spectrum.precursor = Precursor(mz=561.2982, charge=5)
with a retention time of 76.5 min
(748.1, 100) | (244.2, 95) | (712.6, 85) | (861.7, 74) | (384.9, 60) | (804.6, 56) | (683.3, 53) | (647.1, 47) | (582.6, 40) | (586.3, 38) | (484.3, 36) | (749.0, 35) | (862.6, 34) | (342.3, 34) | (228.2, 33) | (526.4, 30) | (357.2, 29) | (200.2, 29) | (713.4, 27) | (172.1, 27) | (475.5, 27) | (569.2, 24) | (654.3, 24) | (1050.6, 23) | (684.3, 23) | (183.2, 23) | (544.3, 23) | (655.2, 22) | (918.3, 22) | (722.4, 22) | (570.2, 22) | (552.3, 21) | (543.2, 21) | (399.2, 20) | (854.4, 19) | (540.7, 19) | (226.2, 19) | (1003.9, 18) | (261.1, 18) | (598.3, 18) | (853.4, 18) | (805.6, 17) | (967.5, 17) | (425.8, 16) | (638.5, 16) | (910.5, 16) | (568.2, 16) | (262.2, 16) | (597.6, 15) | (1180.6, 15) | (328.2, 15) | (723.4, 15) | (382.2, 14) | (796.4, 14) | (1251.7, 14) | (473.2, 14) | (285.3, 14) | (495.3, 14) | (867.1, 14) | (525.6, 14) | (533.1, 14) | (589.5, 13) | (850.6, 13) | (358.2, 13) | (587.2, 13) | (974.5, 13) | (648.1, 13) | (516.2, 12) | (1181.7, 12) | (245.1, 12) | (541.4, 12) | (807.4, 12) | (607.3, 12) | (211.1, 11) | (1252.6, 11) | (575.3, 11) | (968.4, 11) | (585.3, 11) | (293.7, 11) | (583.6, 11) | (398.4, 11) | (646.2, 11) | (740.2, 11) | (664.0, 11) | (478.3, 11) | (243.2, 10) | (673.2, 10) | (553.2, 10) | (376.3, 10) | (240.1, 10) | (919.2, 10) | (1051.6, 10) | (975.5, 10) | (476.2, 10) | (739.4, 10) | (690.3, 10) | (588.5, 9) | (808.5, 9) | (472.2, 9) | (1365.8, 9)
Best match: LNKDDPIGNIN[Deamidated]LAMEIAEKHLDIPK
P(correct): 0.65
Alternatives: LNKDDPIGN[Deamidated]INLAMEIAEKHLDIPK (confidence 0.25)
The doubt is over which residue is modified.
Source protein: Alpha-actinin-2 (ACTN2, P35609)
Measured neutral mass: 2801.455 Da
Assignments under the best match: y2 (244.2) | y3 (357.2) | y4 (472.2) | y5 (585.3) | y6 (722.4) | y7 (850.6) | y7++ (425.8) | y9 (1050.6) | y10++ (582.6) | y11++ (647.1) | y12++ (712.6) | y13++ (748.1) | y14++ (804.6) | y15++ (861.7) | b2 (228.2) | b5 (586.3) | b6 (683.3) | b6++ (342.3) | b7 (796.4) | b8 (853.4) | b9 (967.5) | b9++ (484.3) | b11++ (598.3) | b13++ (690.3) | b2-NH3 (211.1) | a3 (328.2) | b5-H2O or y5-NH3 (568.2) | b5 M+1 (587.2) | b6 M+1 (684.3) | b9 M+1 (968.4) | y9 M+1 (1051.6)

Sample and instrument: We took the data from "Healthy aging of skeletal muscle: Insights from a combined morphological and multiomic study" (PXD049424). Sample: Homo sapiens. Cryosections lysed in SDS buffer with sonication, reduced (TCEP), alkylated (IAA), S-Trap trypsin digestion; nano-LC C18 120 min gradient, DIA acquisition on Orbitrap with iRT standards; MaxQuant library-based LFQ. Experimental condition: material: skeletal muscle biopsy; clinical group: healthy (no neuromuscular disorder); extract: whole tissue protein lysate, tryptic digest. Protein cleavage by trypsin. Acquisition details: instrument Orbitrap Fusion Lumos, fragmentation HCD. Fragments were measured at unit resolution, so match them within 0.5 m/z.